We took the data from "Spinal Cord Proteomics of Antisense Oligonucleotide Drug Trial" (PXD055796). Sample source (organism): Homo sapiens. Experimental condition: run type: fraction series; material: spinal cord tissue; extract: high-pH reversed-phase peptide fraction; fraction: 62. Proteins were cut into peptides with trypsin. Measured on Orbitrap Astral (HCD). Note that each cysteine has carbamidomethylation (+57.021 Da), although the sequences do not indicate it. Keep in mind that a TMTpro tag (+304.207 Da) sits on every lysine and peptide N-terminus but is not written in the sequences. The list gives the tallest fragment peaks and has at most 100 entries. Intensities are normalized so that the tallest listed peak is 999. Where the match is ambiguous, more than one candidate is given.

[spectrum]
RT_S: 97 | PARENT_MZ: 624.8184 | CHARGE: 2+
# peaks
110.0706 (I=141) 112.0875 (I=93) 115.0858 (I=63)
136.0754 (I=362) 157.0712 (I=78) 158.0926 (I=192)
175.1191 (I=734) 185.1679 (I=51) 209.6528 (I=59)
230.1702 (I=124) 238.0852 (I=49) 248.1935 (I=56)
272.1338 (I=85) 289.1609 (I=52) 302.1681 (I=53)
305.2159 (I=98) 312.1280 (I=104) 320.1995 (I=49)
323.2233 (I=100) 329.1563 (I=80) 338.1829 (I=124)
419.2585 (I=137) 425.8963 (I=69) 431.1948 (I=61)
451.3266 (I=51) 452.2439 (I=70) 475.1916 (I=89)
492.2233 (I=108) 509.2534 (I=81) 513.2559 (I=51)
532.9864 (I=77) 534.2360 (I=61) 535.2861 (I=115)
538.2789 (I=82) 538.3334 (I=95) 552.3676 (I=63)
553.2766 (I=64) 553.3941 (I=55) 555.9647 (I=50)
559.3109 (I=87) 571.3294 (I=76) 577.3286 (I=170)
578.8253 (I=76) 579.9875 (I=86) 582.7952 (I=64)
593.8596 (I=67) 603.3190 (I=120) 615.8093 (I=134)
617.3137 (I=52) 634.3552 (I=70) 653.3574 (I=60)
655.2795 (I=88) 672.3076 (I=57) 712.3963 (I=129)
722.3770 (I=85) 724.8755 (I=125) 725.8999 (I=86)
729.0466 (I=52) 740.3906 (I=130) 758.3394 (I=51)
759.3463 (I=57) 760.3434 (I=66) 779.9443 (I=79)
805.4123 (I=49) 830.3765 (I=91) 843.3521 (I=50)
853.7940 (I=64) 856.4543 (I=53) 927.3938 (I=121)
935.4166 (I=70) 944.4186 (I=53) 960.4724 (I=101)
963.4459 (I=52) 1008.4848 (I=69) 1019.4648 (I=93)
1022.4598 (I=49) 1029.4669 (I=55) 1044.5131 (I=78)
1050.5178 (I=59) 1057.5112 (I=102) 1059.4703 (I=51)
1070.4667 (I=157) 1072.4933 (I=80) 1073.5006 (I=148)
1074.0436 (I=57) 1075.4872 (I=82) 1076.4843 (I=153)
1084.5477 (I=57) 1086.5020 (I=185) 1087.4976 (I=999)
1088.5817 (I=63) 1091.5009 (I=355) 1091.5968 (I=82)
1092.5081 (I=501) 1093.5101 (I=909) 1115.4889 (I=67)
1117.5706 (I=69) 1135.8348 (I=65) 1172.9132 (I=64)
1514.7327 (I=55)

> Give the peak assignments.
175.1191: y1
289.1609: y2
509.2534: y4
672.3076: y5
759.3463: y6
830.3765: y7
419.2585: b1
577.3286: b3
740.3906: b4
960.4724: b6
158.0926: y1-17
272.1338: y2-17
329.1563: y3-17
492.2233: y4-17
655.2795: y5-17
559.3109: b3-18
722.3770: b4-18
1057.5112: b7-17
712.3963: a4
615.8093: p-18^2
112.0875: imm R-17
136.0754: imm Y
305.2159: cleaved tag

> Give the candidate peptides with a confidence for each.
{"NASYYGNR": "near certain"}

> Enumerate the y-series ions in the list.
y1, y2, y4, y5, y6 and y7.

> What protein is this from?
DnaJ homolog subfamily C member 7 (DNAJC7, Q99615), residues 61 to 68.